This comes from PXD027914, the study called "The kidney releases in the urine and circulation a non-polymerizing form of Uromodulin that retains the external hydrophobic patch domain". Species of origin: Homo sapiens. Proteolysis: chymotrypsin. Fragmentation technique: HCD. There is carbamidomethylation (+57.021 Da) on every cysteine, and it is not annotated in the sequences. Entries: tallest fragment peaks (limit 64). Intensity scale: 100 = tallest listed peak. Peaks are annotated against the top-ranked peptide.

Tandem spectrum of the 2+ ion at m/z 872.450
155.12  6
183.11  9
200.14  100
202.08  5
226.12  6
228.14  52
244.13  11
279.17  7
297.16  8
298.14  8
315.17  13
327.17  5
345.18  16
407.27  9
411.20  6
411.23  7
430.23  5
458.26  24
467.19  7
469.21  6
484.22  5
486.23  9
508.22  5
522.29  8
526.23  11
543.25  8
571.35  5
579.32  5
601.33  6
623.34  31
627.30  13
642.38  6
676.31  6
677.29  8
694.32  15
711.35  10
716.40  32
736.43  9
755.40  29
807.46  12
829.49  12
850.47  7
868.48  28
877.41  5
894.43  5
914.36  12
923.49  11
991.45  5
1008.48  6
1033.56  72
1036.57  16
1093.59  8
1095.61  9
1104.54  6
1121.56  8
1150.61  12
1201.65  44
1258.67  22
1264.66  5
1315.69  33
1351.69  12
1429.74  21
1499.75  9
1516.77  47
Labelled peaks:
  279.17 y_2 +IF
  407.27 y_3 +K
  522.29 y_4 +D
  623.34 y_5 +T
  736.43 y_6 +I
  807.46 y_7 +A
  1033.56 y_9 +PE
  1201.65 y_11 +PA
  601.33 y_11++
  1258.67 y_12 +G
  1315.69 y_13 +G
  1429.74 y_14 +N
  1516.77 y_15 +S
  228.14 b_2 +NI
  315.17 b_3 +S
  486.23 b_5 +NG
  543.25 b_6 +G
  711.35 b_8 +PA
  1008.48 b_11 +PEA
  1121.56 b_12 +I
  1499.75 y_15-NH3
  297.16 b_3-H2O
  298.14 b_3-NH3
  411.20 b_4-H2O
  469.21 b_5-NH3
  526.23 b_6-NH3
  694.32 b_8-NH3
  991.45 b_11-NH3
  1104.54 b_12-NH3
  200.14 a_2
  202.08 int. SN
  226.12 int. GPA
  244.13 int. DK
  327.17 int. TDK-H2O
  345.18 int. TDK
  411.23 int. PEAI
  458.26 int. ITDK
  579.32 int. PAPEAI
  627.30 int. PEAITD
Sequences that fit:
1. NISNGGPAPEAITDKIF (very strong)
Modified residues: none
Monoisotopic mass: 1742.8839 Da
Share of listed intensity explained: 72%
Bonds covered: 12 of 16
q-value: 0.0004